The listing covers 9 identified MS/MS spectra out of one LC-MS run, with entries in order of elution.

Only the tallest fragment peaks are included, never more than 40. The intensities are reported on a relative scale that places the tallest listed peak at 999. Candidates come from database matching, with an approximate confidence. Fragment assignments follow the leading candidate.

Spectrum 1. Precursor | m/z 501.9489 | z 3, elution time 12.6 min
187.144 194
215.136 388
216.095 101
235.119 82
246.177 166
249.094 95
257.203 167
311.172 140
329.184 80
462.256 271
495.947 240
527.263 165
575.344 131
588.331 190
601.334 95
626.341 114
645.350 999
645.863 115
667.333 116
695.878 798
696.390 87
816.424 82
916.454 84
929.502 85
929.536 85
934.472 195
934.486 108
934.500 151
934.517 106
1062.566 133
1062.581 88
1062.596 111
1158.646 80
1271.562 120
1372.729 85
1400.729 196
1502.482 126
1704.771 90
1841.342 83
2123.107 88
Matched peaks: y_2 +VK = 246.177 | y_4 +SE = 462.256 | y_5 +I = 575.344 | y_8 +TEE = 934.472 | y_9 +K = 1062.566 | y_10++ +I = 588.331 | y_11++ +N = 645.350 | y_12++ +T = 695.878 | b_2 +LT = 215.136 | b_3 +N = 329.184 | b_8 = 929.502 | y_8-H2O = 916.454 | y_10-NH3 = 1158.646 | y_12-H2O = 1372.729 | b_3-H2O = 311.172 | a_2 = 187.144 | parent-H2O+++ = 495.947 | internal-TN = 216.095 | y_11++ M+1 = 645.863 | y_12++ M+1 = 696.390
Best candidate: LTNIKTEEISEVK (99%)
Cleavages seen: 8 of 12; Protein match: Amyloid-beta precursor protein (APP, P05067); Order not fixed by the main ion series: T6-E8, S10-E11, V12-K13

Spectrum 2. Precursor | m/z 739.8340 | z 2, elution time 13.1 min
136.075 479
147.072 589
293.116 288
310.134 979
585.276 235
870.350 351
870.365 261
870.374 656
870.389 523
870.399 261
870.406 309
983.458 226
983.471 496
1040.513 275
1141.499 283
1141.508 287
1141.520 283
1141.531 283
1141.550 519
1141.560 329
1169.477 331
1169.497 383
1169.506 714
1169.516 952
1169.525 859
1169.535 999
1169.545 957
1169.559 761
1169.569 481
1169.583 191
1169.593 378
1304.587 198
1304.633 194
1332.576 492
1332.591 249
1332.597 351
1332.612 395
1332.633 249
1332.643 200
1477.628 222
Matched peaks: y_1 +Q = 147.072 | y_2 +Y = 310.134 | b_7 = 870.374 | b_8 +L = 983.458 | b_9 +G = 1040.513 | b_10 +E = 1169.525 | b_10++ = 585.276 | b_11 +Y = 1332.591 | y_2-NH3 = 293.116 | a_10 = 1141.531 | a_11 = 1304.587 | imm(Y) = 136.075
Best candidate: YARYNSDLGEYQ (90%)
Cleavages seen: 5 of 11; Protein match: HLA class II histocompatibility antigen, DR beta 4 chain (HLA-DRB4, P13762); Order not fixed by the main ion series: Y1-D7

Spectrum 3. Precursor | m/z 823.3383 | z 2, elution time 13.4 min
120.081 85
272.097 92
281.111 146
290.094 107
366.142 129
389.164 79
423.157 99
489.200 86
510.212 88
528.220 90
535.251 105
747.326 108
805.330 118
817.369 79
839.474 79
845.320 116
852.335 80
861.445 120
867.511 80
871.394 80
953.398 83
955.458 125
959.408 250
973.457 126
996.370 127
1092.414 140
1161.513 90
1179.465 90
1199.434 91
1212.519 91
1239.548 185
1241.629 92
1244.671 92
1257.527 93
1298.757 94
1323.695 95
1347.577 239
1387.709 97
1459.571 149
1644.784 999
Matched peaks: y_2 +FD = 281.111 | y_9 = 996.370 | y_11 +FN = 1257.527 | y_13 +SD = 1459.571 | b_4 = 389.164 | b_8 = 852.335 | b_9 +T = 953.398 | y_10-H2O = 1092.414 | b_13-H2O = 1347.577 | internal-SSD = 290.094 | imm(F) = 120.081
Best candidate: VSSDFNSDTHSSTFD (90%)
Cleavages seen: 6 of 14; Protein match: Glyceraldehyde-3-phosphate dehydrogenase (GAPDH, P04406); Order not fixed by the main ion series: V1-S2, S3-D4, F5-N6, S7-D8, H10-T13, F14-D15

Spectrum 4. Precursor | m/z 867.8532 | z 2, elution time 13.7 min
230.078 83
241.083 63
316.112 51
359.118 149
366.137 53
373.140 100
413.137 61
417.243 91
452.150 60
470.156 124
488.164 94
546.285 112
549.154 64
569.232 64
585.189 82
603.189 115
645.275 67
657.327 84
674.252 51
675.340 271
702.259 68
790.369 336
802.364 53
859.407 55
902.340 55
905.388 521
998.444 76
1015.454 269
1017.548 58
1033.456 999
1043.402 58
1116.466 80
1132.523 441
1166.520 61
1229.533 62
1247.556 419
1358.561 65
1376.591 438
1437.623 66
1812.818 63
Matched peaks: y_3 +REL = 417.243 | y_4 +E = 546.285 | y_5 +E = 675.340 | y_6 +D = 790.369 | y_7 +D = 905.388 | y_8 +Q = 1033.456 | y_9 +V = 1132.523 | y_10 +D = 1247.556 | y_11 +E = 1376.591 | b_3 +DGG = 230.078 | b_4 +E = 359.118 | b_5 +E = 488.164 | b_6 +D = 603.189 | b_7 +V = 702.259 | y_5-H2O = 657.327 | y_8-H2O = 1015.454 | y_10-H2O = 1229.533 | y_11-H2O = 1358.561 | b_5-H2O = 470.156 | b_6-H2O = 585.189 | internal-GEE = 316.112 | internal-GGEE = 373.140
Best candidate: DGGEEDVQDDEEREL (99%)
Cleavages seen: 10 of 14; Protein match: Protein GOLM2 (GOLM2, Q6P4E1); Order not fixed by the main ion series: D1-G3, R13-L15

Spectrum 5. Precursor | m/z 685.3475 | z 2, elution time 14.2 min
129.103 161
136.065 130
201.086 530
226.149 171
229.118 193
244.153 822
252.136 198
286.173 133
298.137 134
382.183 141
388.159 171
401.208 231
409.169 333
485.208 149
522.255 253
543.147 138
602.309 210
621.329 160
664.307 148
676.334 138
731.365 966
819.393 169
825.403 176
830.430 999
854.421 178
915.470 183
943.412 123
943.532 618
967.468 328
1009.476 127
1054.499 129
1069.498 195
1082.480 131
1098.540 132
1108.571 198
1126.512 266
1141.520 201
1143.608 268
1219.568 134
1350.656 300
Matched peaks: y_6 = 602.309 | y_7 +E = 731.365 | y_8 +V = 830.430 | y_9 +L = 943.532 | y_11 +AE = 1143.608 | b_3 +EPA = 298.137 | b_11 = 1126.512 | y_1-H2O = 129.103 | b_4-H2O = 409.169 | b_5-H2O = 522.255 | b_6-H2O = 621.329 | b_10-H2O = 1009.476 | a_11 = 1098.540 | parent-H2O++ = 676.334 | internal-AE = 201.086 | internal-VE = 229.118
Best candidate: EPAELVESDGVPK (99%)
Cleavages seen: 7 of 12; Protein match: Interleukin-21 receptor (IL21R, Q9HBE5); Order not fixed by the main ion series: E1-P2, S8-V11, P12-K13

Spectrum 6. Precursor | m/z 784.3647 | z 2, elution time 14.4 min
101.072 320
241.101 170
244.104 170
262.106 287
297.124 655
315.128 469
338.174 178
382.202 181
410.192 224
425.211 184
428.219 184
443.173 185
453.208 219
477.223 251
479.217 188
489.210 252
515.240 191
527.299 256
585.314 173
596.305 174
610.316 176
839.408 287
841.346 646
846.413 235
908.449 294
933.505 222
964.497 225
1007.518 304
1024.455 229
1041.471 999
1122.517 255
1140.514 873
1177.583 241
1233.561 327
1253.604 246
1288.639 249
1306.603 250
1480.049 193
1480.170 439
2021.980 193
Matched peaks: y_2 +QD = 262.106 | y_7 = 841.346 | y_9 +SI = 1041.471 | y_10 +V = 1140.514 | y_11 +L = 1253.604 | b_3 +EGQ = 315.128 | b_4 +L = 428.219 | b_5 +V = 527.299 | b_11 = 1177.583 | b_12 +E = 1306.603 | y_2-H2O = 244.104 | y_9-NH3 = 1024.455 | y_10-H2O = 1122.517 | b_3-H2O = 297.124 | b_4-H2O = 410.192 | b_6-H2O = 596.305 | b_8-H2O = 846.413 | b_9-H2O = 933.505 | b_12-H2O = 1288.639 | internal-SIHS = 425.211 | internal-SPEE = 443.173 | imm(Q) = 101.072
Best candidate: EGQLVSIHSPEEQD (90%)
Cleavages seen: 6 of 13; Protein match: Low affinity immunoglobulin epsilon Fc receptor (FCER2, P06734); Order not fixed by the main ion series: E1-Q3, S6-I7, H8-E11, Q13-D14

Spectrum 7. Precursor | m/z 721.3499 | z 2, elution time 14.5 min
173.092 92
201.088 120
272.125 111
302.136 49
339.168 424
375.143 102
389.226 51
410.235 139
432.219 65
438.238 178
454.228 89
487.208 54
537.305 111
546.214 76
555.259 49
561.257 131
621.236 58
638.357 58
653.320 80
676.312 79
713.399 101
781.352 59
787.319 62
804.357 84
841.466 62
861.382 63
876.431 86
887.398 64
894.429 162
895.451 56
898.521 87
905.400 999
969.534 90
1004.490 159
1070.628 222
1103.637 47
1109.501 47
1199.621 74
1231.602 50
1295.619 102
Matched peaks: y_3 +REQ = 432.219 | y_4 +E = 561.257 | y_6 +QD = 804.357 | y_7 +T = 905.400 | y_8 +V = 1004.490 | y_10 +QV = 1231.602 | b_3 +(pyro)-QVQ = 339.168 | b_4 +V = 438.238 | b_5 +V = 537.305 | b_6 +T = 638.357 | b_11 = 1295.619 | y_6-NH3 = 787.319 | y_7-H2O = 887.398
Best candidate: (pyro)-QVQVVTQDEREQ (99%)
Cleavages seen: 8 of 11; Protein match: OX-2 membrane glycoprotein (CD200, P41217); Order not fixed by the main ion series: Q1-V2, Q7-D8, R10-E11

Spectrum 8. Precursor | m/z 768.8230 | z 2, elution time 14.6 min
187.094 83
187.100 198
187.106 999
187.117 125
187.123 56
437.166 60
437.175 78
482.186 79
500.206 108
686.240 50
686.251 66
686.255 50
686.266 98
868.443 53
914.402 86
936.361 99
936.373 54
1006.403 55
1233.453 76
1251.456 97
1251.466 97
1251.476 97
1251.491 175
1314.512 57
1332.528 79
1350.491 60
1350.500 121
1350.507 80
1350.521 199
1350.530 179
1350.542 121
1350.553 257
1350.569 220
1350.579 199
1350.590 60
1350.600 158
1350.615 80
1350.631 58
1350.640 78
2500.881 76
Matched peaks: y_2 +PA = 187.106 | b_4 = 437.166 | b_9 = 936.361 | b_12 +ADE = 1251.466 | b_13 +V = 1350.530 | b_12-H2O = 1233.453 | b_13-H2O = 1332.528
Best candidate: FSSDPESGEADEVPA (90%)
Cleavages seen: 4 of 14; Protein match: Scavenger receptor class F member 1 (SCARF1, Q14162); Order not fixed by the main ion series: F1-D4, P5-E9, A10-E12, P14-A15

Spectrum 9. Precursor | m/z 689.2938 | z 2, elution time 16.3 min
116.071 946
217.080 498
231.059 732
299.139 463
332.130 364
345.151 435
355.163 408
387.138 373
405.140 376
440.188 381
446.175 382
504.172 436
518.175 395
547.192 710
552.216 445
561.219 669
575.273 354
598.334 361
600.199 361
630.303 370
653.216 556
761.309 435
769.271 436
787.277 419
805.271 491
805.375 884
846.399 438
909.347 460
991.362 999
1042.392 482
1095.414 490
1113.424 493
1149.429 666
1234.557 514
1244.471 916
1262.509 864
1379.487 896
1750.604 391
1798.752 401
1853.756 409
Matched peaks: y_1 +P = 116.071 | b_2 +DD = 231.059 | b_5 +ADT = 518.175 | b_8 +DTA = 805.271 | b_10 +GE = 991.362 | b_12 +SA = 1149.429 | b_13 +L = 1262.509 | b_8-H2O = 787.277 | b_13-H2O = 1244.471
Best candidate: DDADTDTAGESALP (90%)
Cleavages seen: 6 of 13; Protein match: A-type voltage-gated potassium channel KCND2 (KCND2, Q9NZV8); Order not fixed by the main ion series: A3-T5, D6-A8, G9-E10, S11-A12

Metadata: This one is from Homo sapiens. Experimental condition: run type: fraction series; strain: IHW09093; material: HLA-homozygous B lymphoblastoid cells; medium: RPMI with 15% fetal bovine serum and sodium pyruvate; extract: HLA-DQ-bound peptides (SPVL3 antibody affinity eluate); fraction: RP-HPLC fraction 18. Enzyme field: none; sample not digested. Mass spectrometer used: TripleTOF 5600.